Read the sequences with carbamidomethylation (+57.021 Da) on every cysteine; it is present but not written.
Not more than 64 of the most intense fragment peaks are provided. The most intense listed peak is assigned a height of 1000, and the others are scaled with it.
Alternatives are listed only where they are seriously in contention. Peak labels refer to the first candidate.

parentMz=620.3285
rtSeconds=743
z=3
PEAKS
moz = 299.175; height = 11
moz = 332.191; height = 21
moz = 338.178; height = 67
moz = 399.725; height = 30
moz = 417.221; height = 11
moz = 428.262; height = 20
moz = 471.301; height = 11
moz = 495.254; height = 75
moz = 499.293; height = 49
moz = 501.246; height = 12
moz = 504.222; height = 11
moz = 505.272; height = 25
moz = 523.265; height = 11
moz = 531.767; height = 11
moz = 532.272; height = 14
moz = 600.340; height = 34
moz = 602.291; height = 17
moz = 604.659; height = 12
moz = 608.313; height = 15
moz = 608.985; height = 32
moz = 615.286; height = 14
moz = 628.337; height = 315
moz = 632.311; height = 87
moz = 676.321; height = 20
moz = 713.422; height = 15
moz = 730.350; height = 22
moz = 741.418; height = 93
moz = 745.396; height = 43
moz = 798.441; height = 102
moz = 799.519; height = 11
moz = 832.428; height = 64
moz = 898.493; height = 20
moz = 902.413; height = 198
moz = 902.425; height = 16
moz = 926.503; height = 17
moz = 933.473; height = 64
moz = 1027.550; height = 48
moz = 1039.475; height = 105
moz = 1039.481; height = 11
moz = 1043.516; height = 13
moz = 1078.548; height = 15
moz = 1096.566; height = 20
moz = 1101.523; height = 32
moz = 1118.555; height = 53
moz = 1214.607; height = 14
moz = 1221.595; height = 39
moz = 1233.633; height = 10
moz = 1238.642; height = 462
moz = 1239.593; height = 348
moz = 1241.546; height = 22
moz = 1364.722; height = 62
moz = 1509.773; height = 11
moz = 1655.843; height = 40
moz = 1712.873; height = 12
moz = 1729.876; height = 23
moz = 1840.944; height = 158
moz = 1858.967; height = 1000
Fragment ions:
332.191  y3
338.178  int(SIH)
399.725  b8^2
428.262  b4
471.301  a5
495.254  y4
499.293  b5
501.246  int(SIHY)
505.272  b10-18^2
600.340  a6
615.286  y5-17
628.337  b6
632.311  y5
713.422  a7
741.418  b7
745.396  y6
798.441  b8
832.428  y7
926.503  b9
933.473  y8
1027.550  b10
1043.516  y9-18
1096.566  b11-18
1101.523  y10-17
1118.555  y10
1214.607  y11-17
1364.722  b13
1509.773  b14-18
1655.843  b15
1712.873  b16
1858.967  p
First choice: RLSAAELGQTSIHYQGK [0.99]
PTMs: none | Formula: C80H131N25O26 | Calculated mass: 1857.9697 Da | Precursor mass error: -3.2 ppm | Intensity explained: 60% | Bonds covered: 13 of 16 | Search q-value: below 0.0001

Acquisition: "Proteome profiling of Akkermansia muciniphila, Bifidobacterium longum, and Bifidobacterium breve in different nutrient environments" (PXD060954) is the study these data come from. The sample was taken from Akkermansia muciniphila ATCC BAA-835. The peptides result from digestion with trypsin. For these measurements the instrument was timsTOF Pro.